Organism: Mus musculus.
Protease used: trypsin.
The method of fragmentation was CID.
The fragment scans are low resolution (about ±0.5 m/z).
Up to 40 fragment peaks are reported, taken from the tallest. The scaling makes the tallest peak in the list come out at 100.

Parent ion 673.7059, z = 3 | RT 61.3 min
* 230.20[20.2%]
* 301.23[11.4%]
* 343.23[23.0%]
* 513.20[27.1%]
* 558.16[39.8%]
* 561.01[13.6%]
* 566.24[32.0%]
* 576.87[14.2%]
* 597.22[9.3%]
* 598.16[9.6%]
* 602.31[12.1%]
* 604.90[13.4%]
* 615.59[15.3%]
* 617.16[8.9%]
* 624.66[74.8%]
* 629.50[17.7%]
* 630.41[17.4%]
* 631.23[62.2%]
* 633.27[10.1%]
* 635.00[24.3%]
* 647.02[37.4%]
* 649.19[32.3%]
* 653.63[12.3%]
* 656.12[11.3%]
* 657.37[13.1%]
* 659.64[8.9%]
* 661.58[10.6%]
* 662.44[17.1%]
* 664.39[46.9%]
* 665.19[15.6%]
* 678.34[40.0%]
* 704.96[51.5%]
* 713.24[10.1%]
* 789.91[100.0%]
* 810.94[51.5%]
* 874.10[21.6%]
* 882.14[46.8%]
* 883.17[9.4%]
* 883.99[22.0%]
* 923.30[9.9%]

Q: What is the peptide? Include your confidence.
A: {"[TMT6plex]-APDTVSVVK[TMT6plex]PGS[Phospho]PAR": "secure, 99%"}

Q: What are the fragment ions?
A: b12-H3PO4++ at 789.91 | y12-H3PO4++ at 704.96 | y14-H3PO4++ or y13++ at 810.94 | y6 at 664.39 | b9++ at 678.34 | y6-H3PO4 at 566.24 | b3 at 513.20 | y3 at 343.23 | b14-H3PO4++ at 874.10 | y6 M+1 at 665.19 | y8++ at 561.01 | y10-H3PO4++ at 604.90 | b1 at 301.23 | b5 at 713.24 | b14++ at 923.30